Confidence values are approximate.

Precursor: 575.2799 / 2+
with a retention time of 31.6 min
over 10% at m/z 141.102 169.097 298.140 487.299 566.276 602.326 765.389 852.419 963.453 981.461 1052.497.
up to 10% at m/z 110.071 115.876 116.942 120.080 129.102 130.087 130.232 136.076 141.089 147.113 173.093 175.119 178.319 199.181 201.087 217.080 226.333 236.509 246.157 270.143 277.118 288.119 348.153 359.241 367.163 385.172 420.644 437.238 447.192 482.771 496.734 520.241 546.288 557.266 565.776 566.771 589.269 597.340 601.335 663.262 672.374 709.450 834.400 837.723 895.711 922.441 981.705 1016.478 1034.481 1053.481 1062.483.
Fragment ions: [(136.076, "immonium Y"), (141.102, "a2"), (169.097, "b2"), (173.093, "int(AE-CO)"), (175.119, "y1"), (201.087, "int(AE)"), (217.080, "int(ES)"), (246.157, "y2"), (270.143, "a3"), (288.119, "int(AES)"), (298.140, "b3"), (359.241, "y3"), (367.163, "b4-H2O"), (385.172, "b4"), (487.299, "y4"), (520.241, "int(YDQL)"), (566.276, "parent-H2O^2"), (566.771, "parent-NH3^2"), (602.326, "y5"), (663.262, "b6"), (765.389, "y6"), (852.419, "y7"), (963.453, "y8-H2O"), (981.461, "y8"), (1034.481, "y9-H2O"), (1052.497, "y9")]
Call: PAESYDQLAR
Estimated probability: 0.99
Elemental formula: C49H76N14O18
Calculated monoisotopic mass: 1148.5462 Da
Precursor mass error: -0.8 ppm
Share of listed intensity explained: 86%
Bonds covered: 9 of 9
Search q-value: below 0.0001
Residues the ladder does not order: none

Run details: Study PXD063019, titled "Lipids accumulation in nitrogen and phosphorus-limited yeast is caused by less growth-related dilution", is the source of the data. Species listed for the study: Yarrowia lipolytica and Rhodotorula toruloides. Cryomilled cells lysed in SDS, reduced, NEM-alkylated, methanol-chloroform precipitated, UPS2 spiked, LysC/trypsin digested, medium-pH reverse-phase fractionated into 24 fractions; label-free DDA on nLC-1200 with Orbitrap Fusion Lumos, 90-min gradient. Experimental condition: strain: IFO0880; material: cells; method: label-free data-dependent acquisition, Orbitrap Fusion Lumos. The protease used was trypsin. The fragmentation method was HCD.